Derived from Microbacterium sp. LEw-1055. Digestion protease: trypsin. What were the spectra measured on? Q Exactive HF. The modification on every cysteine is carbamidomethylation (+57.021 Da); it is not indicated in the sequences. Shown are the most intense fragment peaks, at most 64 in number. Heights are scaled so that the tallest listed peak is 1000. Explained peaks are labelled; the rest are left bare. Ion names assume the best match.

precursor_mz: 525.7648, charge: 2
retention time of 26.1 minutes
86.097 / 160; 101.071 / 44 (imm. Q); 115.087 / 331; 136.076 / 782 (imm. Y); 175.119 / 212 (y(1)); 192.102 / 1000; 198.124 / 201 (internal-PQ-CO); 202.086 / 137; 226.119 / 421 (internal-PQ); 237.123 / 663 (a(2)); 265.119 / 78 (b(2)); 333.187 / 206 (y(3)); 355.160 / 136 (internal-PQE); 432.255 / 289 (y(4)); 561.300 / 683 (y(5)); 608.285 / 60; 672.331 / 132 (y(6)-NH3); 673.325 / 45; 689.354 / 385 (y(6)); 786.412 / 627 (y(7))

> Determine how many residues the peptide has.
The peptide has 9 residues.

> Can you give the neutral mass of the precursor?
From (m/z − 1.00728) × 2 we get 1049.515 Da.

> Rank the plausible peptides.
YTPQEVSAR (confidence 0.99)